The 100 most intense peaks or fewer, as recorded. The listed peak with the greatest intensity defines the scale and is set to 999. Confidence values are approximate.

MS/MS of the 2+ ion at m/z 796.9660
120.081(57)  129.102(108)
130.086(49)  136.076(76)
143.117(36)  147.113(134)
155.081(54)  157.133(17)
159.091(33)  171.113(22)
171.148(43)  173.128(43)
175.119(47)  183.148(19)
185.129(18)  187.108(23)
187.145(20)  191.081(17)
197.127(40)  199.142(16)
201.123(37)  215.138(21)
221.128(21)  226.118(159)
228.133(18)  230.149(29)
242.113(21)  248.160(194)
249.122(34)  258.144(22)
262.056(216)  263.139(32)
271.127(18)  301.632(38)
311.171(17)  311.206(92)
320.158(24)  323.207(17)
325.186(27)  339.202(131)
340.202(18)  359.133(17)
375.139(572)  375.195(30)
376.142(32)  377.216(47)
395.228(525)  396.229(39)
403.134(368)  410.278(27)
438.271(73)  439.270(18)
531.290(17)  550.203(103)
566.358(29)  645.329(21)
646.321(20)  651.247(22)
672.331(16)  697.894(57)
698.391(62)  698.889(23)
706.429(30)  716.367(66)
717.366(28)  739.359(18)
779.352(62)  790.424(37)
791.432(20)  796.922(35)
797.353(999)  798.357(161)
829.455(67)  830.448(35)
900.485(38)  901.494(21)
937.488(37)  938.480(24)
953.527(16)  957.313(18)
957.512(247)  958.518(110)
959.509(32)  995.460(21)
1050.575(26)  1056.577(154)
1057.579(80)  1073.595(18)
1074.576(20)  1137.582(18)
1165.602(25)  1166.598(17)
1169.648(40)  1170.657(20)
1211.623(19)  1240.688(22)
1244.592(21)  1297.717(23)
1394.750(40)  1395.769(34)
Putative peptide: VVPGAIVGAIANEGGLR
Probability: 90%
Calculated mass: 1591.9046 Da
Intensity explained: 18%
Bond coverage: 12 of 16
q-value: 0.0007
Precursor neutral mass: 1591.917 Da
Marked peaks: 957.51: y_10+; 1056.58: y_11+; 958.52: y_10+ 13C; 1057.58: y_11+ 13C; 829.46: y_8+; 716.37: y_7+; 698.39: y_15++ 13C; 697.89: y_15++; 175.12: y_1+; 171.15: a_2+; 1394.75: y_15+; 1169.65: y_12+; 900.49: y_9+; 717.37: y_7+ 13C; 698.89: y_15++ 13C2; 1297.72: y_14+; 1240.69: y_13+; 901.49: y_9+ 13C; 645.33: y_6+; 1170.66: y_12+ 13C; 531.29: y_5+; 199.14: b_2+

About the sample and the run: Proteins were subjected to digestion with trypsin. Fragmentation by HCD; spectra measured on Q Exactive HF.